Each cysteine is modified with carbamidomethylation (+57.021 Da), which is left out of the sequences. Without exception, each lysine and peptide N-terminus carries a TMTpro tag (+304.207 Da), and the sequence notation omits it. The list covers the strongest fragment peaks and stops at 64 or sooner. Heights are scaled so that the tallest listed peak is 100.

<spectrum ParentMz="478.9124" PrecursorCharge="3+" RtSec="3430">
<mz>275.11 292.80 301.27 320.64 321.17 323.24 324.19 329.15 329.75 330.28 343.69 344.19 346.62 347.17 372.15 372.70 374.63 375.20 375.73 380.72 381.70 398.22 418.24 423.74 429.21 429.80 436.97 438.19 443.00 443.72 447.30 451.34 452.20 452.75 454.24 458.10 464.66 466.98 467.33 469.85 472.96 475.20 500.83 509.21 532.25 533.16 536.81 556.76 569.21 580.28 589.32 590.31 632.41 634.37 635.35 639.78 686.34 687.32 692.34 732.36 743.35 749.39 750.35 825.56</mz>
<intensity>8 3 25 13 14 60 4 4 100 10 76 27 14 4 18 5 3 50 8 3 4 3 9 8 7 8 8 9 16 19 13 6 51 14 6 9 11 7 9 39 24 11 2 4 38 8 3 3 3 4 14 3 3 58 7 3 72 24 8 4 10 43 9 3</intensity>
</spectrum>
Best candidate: LNCGPGGGGWR (very high, 99%)
Modifications: only the fixed ones
Monoisotopic mass: 1433.7159 Da
Mass error: -0.3 ppm
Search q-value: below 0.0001
Observed mass: 1433.715 Da
Marked peaks: y4 = 475.20 | y5 = 532.25 | y6 = 589.32 | y7 = 686.34 | y7++ = 343.69 | y8 = 743.35 | y8++ = 372.15 | b3 = 692.34 | b4 = 749.39 | b5++ = 423.74 | b4-NH3 = 732.36 | y3 or b1 = 418.24 | y9++ or b6++ = 452.20 | p-H2O+++ = 472.96 | y5 iso1 = 533.16 | y6 iso1 = 590.31 | y7 iso1 = 687.32 | b4 iso1 = 750.35

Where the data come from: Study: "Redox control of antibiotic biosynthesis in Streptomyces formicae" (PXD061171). The sample was sourced from Streptomyces formicae. Recorded for this sample: material: whole-cell biomass; medium: SFM agar; time: 5 days growth. Proteolysis: trypsin. Precursors were fragmented using CID; instrument: Orbitrap Eclipse. Expect fragment mass errors of up to 0.5 m/z.